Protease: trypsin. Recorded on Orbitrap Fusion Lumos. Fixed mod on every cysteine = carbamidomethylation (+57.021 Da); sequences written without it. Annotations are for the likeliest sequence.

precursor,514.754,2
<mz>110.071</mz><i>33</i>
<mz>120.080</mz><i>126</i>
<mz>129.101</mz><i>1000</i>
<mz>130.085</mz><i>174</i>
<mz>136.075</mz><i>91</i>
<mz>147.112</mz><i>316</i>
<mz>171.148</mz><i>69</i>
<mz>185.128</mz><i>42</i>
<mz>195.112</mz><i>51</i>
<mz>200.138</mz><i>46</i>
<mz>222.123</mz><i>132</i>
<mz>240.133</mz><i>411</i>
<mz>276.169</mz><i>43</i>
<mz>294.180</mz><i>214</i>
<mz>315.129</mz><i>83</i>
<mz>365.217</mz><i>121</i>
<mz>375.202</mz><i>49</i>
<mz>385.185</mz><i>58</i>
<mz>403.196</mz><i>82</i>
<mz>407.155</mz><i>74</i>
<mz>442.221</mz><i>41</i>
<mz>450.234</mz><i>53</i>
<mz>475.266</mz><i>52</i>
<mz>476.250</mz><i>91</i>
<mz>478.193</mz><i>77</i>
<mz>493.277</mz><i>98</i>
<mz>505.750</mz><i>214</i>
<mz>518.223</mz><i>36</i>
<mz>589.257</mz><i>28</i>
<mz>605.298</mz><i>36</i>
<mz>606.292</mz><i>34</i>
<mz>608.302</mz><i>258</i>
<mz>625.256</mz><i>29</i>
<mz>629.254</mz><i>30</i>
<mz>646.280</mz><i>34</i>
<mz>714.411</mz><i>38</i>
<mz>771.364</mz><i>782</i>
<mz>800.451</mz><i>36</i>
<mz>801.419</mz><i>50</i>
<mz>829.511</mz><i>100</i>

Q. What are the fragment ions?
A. 120.080 [imm. F], 129.101 [y1-H2O+], 130.085 [y1-NH3+], 136.075 [imm. Y], 147.112 [y1+], 240.133 [b2-H2O+], 276.169 [y2-H2O+], 294.180 [y2+], 315.129 [int(DQA)], 365.217 [y3+], 403.196 [b3-H2O+], 407.155 [int(YDQ)], 450.234 [y7++], 475.266 [y4-H2O+], 476.250 [y4-NH3+], 478.193 [int(YDQA)], 493.277 [y4+], 505.750 [precursor-H2O++], 518.223 [b4-H2O+], 608.302 [y5+], 646.280 [b5-H2O+], 771.364 [y6+]

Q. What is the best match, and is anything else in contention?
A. EKYDQAFK, near certain

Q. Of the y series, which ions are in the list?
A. y1, y2, y3, y4, y5, y6 and y7.

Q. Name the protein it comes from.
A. Response regulator receiver protein (Fjoh_1291, A5FKE6), residues 85 to 92.

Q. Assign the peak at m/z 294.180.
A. You are looking at y2+ at m/z 294.180, which corresponds to the last 2 residues (FK), charge 1+.

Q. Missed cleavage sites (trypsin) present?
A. The enzyme failed to cut after K2, giving a count of 1.